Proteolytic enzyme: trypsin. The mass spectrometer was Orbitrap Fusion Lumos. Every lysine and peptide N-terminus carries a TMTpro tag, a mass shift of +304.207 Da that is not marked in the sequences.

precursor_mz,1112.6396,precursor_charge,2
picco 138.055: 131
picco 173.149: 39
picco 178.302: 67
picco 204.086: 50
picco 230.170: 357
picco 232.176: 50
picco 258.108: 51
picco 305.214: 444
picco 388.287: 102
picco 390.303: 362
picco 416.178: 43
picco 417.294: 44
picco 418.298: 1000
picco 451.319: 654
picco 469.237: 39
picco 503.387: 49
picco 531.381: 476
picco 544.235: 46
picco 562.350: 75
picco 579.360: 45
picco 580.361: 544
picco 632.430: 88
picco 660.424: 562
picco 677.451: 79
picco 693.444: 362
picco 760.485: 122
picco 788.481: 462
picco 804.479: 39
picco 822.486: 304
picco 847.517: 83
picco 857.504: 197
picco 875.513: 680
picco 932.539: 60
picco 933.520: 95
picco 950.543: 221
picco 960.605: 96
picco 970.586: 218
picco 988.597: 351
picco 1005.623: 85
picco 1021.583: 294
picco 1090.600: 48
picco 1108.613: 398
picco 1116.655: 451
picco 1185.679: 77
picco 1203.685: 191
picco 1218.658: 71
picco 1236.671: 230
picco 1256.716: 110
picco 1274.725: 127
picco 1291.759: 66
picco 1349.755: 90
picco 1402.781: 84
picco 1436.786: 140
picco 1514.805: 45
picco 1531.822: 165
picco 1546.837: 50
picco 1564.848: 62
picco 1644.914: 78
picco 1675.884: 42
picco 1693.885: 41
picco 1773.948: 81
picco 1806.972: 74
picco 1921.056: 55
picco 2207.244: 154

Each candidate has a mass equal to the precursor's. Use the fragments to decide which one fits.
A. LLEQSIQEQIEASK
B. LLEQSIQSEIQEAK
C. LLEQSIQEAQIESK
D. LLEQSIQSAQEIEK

(D)

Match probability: 99%
Identified fragments:
258.108  int(EQ)
305.214  intact tag
390.303  a1
416.178  int(SAQE)
418.298  b1
451.319  y1
503.387  a2
531.381  b2
562.350  y2-H2O
580.361  y2
632.430  a3
660.424  b3
693.444  y3
760.485  a4
788.481  b4
804.479  y4-H2O
822.486  y4
847.517  a5
857.504  b5-H2O
875.513  b5
932.539  y5-H2O
933.520  y5-NH3
950.543  y5
960.605  a6
970.586  b6-H2O
988.597  b6
1021.583  y6
1090.600  y7-H2O
1108.613  y7
1116.655  b7
1185.679  b8-H2O
1203.685  b8
1218.658  y8-H2O
1236.671  y8
1256.716  b9-H2O
1274.725  b9
1349.755  y9
1402.781  b10
1436.786  y10
1514.805  b11-NH3
1531.822  b11
1546.837  y11-H2O
1564.848  y11
1644.914  b12
1675.884  y12-H2O
1693.885  y12
1773.948  b13
1806.972  y13